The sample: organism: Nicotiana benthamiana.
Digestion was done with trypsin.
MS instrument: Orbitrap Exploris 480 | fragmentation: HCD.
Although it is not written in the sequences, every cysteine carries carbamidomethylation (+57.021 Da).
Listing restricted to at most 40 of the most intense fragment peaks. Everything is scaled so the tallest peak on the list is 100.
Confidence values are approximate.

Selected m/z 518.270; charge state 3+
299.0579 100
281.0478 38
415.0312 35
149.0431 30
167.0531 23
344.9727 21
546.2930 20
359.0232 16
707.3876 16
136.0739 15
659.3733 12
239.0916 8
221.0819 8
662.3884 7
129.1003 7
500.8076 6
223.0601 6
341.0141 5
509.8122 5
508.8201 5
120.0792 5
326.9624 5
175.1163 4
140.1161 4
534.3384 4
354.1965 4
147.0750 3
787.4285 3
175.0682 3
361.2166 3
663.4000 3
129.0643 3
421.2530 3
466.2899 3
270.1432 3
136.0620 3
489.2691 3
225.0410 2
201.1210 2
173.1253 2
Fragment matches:
175.1163 y1
361.2166 y3
489.2691 y4
546.2930 y5
659.3733 y6
787.4285 y7
175.0682 b2
270.1432 b3-18
147.0750 a2
136.0739 immonium Y
Peptide matches: {"SSLSEVYQIGQSVR": "99%"}
Chemical formula: C66H109N19O24
Calculated monoisotopic mass: 1551.7893 Da
Share of listed intensity explained: 15%
Bond coverage: 7 of 13
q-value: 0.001
Residues whose order the peaks leave open: L3-Y7, S12-V13